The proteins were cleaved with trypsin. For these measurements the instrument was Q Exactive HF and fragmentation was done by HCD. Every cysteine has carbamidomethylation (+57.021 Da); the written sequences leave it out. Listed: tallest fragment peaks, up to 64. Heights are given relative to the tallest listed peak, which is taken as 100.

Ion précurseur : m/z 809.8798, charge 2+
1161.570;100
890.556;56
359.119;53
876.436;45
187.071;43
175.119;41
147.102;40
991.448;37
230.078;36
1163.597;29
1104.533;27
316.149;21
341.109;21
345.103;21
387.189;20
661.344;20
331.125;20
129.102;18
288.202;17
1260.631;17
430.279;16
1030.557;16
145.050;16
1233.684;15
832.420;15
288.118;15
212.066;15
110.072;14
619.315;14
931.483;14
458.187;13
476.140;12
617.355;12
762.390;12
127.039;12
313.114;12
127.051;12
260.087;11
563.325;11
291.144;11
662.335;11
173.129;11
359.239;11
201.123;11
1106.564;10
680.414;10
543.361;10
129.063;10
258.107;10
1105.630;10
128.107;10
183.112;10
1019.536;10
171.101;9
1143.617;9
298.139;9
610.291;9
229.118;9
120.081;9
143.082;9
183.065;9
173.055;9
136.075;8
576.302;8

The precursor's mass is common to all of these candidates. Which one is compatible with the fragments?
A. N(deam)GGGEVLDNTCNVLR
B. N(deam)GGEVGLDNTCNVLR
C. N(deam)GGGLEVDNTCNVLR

B = N(deam)GGEVGLDNTCNVLR. How many b and y ions does each candidate match? 9 for A, 12 for B and 9 for C.

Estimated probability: 0.98
Fragment annotation:
m/z 1161.570: y10
m/z 359.119: b4
m/z 876.436: y7
m/z 175.119: y1
m/z 230.078: b3
m/z 1104.533: y9
m/z 341.109: b4-H2O
m/z 661.344: y5
m/z 331.125: a4
m/z 288.202: y2
m/z 1260.631: y11
m/z 212.066: b3-H2O
m/z 458.187: b5
m/z 762.390: y6
m/z 173.055: b2